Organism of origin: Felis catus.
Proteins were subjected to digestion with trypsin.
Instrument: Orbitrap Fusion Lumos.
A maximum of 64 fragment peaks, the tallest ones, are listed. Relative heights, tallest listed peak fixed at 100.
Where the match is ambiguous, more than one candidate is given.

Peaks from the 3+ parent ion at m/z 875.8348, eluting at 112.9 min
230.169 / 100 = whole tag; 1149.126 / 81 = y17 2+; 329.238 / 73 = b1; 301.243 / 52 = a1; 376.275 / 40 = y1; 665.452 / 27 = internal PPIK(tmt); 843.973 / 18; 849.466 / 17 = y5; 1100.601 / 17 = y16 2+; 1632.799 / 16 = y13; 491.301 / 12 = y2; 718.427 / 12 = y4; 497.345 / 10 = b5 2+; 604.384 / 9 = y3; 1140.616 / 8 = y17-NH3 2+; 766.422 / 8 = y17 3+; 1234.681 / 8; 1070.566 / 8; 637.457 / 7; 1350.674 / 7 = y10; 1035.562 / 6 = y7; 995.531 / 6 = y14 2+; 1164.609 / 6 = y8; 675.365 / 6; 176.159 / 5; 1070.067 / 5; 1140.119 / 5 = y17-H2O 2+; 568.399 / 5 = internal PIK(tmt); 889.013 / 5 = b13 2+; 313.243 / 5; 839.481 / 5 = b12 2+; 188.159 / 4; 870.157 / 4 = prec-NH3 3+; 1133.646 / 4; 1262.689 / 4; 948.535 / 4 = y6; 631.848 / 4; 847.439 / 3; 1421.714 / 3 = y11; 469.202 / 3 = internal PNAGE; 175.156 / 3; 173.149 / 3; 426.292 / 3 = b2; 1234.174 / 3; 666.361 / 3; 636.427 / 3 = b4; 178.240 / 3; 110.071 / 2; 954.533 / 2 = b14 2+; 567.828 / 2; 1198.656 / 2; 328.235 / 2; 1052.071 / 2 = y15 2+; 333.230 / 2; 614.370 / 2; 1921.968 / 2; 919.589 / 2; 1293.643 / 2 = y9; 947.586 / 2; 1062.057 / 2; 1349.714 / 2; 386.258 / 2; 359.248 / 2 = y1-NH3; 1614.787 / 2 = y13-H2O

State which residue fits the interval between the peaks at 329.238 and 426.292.
The peaks are 97.054 apart, matching proline (P) with residue mass 97.053.

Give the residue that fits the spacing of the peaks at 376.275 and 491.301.
It works out to 115.026, which fits aspartate (D) (residue mass 115.027).

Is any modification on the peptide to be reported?
Yes. To be listed: a TMT 6/10/11-plex tag on the N-terminus, a TMT 6/10/11-plex tag on K5 and a TMT 6/10/11-plex tag on K18.

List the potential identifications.
(tmt)-VPPIK(tmt)PNAGEESVMNLDK(tmt) (prob. 99%)